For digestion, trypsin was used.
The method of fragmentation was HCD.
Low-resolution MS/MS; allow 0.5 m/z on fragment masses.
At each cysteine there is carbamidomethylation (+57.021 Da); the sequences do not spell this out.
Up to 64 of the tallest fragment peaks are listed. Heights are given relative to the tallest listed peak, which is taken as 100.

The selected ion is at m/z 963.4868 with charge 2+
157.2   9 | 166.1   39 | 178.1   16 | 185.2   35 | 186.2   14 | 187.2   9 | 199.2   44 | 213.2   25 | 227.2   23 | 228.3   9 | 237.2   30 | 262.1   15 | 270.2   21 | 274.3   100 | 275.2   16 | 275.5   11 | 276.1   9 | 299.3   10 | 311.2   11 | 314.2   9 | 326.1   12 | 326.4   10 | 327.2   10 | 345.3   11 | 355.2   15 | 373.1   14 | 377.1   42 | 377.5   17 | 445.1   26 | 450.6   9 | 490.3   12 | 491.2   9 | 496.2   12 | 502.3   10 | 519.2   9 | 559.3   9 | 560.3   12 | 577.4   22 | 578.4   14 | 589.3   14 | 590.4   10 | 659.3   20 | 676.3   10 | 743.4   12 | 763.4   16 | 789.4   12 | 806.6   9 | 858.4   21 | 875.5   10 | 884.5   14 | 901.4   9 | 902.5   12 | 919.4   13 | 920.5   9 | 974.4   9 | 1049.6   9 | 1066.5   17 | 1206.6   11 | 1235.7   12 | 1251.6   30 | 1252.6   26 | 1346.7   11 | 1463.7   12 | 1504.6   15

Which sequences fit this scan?
FNDLGEENFQGLVLIAF
Confidence: 0.99
Other candidates: none close

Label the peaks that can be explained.
377.1 [b3], 166.1 [y1], 1251.6 [b11], 237.2 [y2], 1252.6 [b11 M+1], 659.3 [b6-NH3], 1066.5 [b9], 262.1 [b2], 919.4 [b8], 490.3 [b4], 1463.7 [b13], 1346.7 [b12-H2O], 676.3 [b6], 1049.6 [b9-NH3], 920.5 [b8 M+1], 901.4 [b8-H2O]

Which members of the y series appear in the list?
y1 and y2.

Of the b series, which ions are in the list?
b2, b3, b4, b6, b8, b9, b11 and b13.